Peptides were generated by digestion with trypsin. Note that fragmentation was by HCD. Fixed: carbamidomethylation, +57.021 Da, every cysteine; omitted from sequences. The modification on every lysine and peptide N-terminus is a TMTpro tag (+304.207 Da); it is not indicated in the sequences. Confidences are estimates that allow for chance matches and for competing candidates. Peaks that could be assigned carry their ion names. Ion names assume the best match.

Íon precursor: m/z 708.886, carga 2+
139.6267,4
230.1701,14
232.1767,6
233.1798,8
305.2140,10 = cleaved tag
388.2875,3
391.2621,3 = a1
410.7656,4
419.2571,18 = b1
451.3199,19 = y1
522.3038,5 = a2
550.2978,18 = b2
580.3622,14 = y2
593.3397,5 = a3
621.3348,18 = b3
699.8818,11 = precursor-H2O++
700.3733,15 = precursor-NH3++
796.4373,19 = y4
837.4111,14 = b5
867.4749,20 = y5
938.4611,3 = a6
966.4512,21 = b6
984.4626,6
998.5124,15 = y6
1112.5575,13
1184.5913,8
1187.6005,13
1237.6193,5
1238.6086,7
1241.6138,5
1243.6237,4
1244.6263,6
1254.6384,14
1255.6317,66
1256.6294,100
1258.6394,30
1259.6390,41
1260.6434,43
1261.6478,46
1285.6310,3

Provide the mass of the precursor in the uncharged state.
Take the m/z, subtract 1.00728, multiply what remains by 2, and you get 1415.757 Da.

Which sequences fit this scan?
* NMASEEK (0.98)

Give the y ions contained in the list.
y1, y2, y4, y5 and y6.

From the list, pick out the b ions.
b1, b2, b3, b5 and b6.

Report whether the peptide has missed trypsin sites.
There are none.